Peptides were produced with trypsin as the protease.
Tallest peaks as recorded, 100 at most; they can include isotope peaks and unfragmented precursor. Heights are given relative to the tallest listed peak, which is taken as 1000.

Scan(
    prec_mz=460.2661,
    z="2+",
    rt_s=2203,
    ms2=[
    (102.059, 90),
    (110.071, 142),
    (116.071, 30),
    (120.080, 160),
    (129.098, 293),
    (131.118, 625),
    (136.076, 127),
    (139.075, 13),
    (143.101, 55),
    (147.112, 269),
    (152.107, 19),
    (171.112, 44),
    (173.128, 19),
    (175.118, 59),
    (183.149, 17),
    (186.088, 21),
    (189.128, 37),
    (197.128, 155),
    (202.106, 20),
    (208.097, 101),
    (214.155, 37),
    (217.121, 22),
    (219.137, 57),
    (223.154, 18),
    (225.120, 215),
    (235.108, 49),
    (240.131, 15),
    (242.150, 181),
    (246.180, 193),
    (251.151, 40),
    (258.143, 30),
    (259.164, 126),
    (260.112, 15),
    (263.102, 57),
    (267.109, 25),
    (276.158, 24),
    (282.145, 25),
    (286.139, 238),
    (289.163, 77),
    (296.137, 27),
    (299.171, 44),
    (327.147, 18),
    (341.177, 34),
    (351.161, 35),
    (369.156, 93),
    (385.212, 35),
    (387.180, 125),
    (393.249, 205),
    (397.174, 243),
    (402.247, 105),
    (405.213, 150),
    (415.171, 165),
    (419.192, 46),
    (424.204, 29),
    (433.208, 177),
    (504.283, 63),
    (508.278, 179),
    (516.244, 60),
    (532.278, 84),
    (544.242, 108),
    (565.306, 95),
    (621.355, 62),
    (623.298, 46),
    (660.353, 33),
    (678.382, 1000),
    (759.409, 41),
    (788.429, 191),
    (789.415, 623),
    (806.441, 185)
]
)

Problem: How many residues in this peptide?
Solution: Residues: 8.

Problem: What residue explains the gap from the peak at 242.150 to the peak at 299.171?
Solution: That is a gap of 57.021, so it matches glycine (G) (residue mass 57.021).

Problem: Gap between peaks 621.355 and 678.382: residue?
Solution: The spacing of 57.027 matches glycine (G), whose residue mass is 57.021.

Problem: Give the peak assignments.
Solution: 147.112 y1 +K, 246.180 y2 +V, 393.249 y3 +F, 508.278 y4 +N[Deamidated], 621.355 y5 +L, 678.382 y6 +G, 806.441 y7 +Q, 242.150 b2 +LQ, 299.171 b3 +G, 789.415 y7-NH3, 225.120 b2-NH3, 282.145 b3-NH3, 214.155 a2, 171.112 GL internal, 186.088 QG internal, 235.108 N[Deamidated]F-CO internal, 263.102 N[Deamidated]F internal, 286.139 GLN[Deamidated] internal, 433.208 GLN[Deamidated]F internal, 120.080 Imm-F

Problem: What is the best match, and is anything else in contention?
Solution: LQGLN[Deamidated]FVK
Match probability: 0.99
Next best: none

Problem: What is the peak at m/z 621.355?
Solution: The ion at m/z 621.355 is y5, corresponding to the last 5 residues (LNFVK), charge 1+.

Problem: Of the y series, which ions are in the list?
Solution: y1, y2, y3, y4, y5, y6 and y7.